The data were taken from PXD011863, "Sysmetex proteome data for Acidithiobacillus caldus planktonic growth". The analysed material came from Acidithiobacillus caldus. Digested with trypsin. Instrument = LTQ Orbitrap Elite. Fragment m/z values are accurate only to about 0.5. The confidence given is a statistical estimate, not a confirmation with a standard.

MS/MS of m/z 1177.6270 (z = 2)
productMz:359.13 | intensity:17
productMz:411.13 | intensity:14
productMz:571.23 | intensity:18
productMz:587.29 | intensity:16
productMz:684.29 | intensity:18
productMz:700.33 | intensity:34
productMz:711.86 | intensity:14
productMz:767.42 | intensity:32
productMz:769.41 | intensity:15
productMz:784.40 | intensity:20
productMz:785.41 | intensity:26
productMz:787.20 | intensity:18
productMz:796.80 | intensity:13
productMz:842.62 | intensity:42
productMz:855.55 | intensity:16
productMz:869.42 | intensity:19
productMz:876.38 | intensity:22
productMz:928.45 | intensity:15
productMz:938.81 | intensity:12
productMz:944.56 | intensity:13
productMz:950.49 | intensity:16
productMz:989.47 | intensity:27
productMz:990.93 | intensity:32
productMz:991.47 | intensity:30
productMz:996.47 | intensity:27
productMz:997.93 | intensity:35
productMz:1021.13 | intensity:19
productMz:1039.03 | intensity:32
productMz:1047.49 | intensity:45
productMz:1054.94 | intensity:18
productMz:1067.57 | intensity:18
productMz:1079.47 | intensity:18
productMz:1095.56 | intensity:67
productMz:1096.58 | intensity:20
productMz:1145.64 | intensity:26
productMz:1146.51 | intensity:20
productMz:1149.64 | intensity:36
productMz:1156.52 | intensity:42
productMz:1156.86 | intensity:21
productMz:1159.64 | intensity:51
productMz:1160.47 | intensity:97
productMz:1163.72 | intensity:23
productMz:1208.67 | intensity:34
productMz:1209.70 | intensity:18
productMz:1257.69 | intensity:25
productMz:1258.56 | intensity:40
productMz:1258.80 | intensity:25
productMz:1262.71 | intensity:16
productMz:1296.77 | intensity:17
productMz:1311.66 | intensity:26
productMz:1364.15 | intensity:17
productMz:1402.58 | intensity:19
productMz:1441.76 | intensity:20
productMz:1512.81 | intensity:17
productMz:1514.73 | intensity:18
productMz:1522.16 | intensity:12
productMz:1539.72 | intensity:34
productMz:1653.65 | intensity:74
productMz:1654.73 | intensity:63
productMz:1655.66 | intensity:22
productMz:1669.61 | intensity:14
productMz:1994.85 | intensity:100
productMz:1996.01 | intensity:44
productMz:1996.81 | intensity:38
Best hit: VGREEITGPGVLSN(deam)EDIIDVLK
Est. probability: 25%
Annotation:
359.13,y3
587.29,y5
700.33,y6
944.56,y8
1512.81,y14
571.23,b5
684.29,b6
785.41,b7
996.47,b10
1095.56,b11
1208.67,b12
1539.72,b15
767.42,b7-H2O
1067.57,a11
1096.58,b11 isotope
1209.70,b12 isotope